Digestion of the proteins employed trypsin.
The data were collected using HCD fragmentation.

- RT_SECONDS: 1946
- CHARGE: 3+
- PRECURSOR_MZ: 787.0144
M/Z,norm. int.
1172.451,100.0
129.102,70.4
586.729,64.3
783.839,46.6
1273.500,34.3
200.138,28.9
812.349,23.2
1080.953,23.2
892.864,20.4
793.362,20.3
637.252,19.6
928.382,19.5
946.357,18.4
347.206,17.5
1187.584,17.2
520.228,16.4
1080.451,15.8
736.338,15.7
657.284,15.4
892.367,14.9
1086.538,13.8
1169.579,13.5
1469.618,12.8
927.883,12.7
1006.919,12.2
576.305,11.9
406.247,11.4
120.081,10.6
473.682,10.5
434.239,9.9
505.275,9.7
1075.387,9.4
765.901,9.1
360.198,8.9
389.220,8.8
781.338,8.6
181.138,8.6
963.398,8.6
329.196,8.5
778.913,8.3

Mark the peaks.
* 360.198 = y3+
* 520.228 = y4+
* 657.284 = y5+
* 946.357 = y7+
* 473.682 = y7++
* 1172.451 = y9+
* 586.729 = y9++
* 1273.500 = y10+
* 637.252 = y10++
* 1469.618 = y12+
* 783.839 = y13++
* 812.349 = y14++
* 892.367 = y15++
* 927.883 = y16++
* 963.398 = y17++
* 1006.919 = y18++
* 1080.451 = y19++
* 200.138 = b2+
* 347.206 = b3+
* 434.239 = b4+
* 505.275 = b5+
* 736.338 = b7+
* 793.362 = b8+
* 1086.538 = b11+
* 1187.584 = b12+
* 329.196 = b3-H2O+
* 1169.579 = b12-H2O+
* 781.338 = parent-NH3+++
* 120.081 = immonium F
* 892.864 = y15++ iso1
* 928.382 = y16++ iso1
* 1080.953 = y19++ iso1

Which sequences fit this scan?
AKFSAAC(cam)GPPVTPEC(cam)EHC(cam)GQR (99%)

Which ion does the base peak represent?
The ion y9+ gives the peak at m/z 1172.451; it corresponds to the last 9 residues (PECEHCGQR), charge 1+.

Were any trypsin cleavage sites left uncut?
After K2; 1 in total.

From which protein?
tRNA (guanine(26)-N(2))-dimethyltransferase (TRMT1, Q9NXH9), residues 370 to 390.

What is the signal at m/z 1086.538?
Peak at m/z 1086.538, assigned b11+: the first 11 residues (AKFSAACGPPV), charge 1+.